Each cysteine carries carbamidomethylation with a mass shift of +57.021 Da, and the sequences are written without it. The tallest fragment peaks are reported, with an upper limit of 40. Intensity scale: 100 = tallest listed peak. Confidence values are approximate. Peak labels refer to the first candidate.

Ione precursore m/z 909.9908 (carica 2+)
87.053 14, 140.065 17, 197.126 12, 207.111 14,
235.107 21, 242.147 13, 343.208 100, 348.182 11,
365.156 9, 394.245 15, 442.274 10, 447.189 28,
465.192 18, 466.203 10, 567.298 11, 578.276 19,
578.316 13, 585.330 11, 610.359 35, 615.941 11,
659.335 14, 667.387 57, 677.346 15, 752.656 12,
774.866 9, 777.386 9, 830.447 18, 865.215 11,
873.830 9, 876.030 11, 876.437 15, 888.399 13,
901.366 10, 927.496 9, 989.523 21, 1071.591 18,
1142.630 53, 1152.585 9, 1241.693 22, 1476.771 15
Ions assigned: 343.208 y(3)+ +PAR, 442.274 y(4)+ +V, 610.359 y(6)+ +PA, 667.387 y(7)+ +G, 830.447 y(8)+ +Y, 1071.591 y(10)+ +QL, 1142.630 y(11)+ +A, 1241.693 y(12)+ +V, 235.107 b(2)+ +AY, 465.192 b(4)+ +ET, 578.276 b(5)+ +L, 677.346 b(6)+ +V, 876.437 b(8)+ +AQ, 989.523 b(9)+ +L, 1152.585 b(10)+ +Y, 1476.771 b(14)+, 447.189 b(4)-H2O+, 659.335 b(6)-H2O+, 207.111 a(2)+, 197.126 internal VP, 242.147 internal QL
Possible identities:
1. AYETLVAQLYGPAVPAR (prob. 99%)
Elemental formula: C84H131N21O24; Share of listed intensity explained: 71%; Bond coverage: 11 of 16; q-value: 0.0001; From protein: ABC transporter permease (nosY, I3R8X4); Observed mass: 1817.967 Da; Order not shown by the fragments: A1-Y2, E3-T4, P12-A13, P15-R17

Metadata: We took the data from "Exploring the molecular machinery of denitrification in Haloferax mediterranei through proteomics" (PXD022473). This sample is of Haloferax mediterranei ATCC 33500 origin. The study characterises the membrane proteome of the haloarchaeon Haloferax mediterranei grown anaerobically with nitrate (denitrifying conditions). Membranes were solubilised with Triton X-100 into micelles, which were enriched for denitrification enzymes by two anion-exchange chromatography steps, and the crude extract and eluates were analysed by LC-MS/MS. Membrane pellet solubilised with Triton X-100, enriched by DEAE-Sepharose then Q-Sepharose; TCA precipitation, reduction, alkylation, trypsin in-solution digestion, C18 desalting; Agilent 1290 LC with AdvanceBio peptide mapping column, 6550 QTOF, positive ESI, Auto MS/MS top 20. Conditions of this sample: strain: R-4 (ATCC 33500); material: membrane fraction (detergent micelles); genotype: wild type; treatment: anaerobic with 50 mM nitrate (denitrifying); time: 6 days anaerobic incubation; medium: 20% salt water with 0.5% yeast extract; extract: Triton X-100 solubilised membrane proteins; method: reversed-phase peptide LC, positive ESI QTOF, Auto MS/MS. Cleaved with trypsin. Tandem mass spectra were obtained by CID.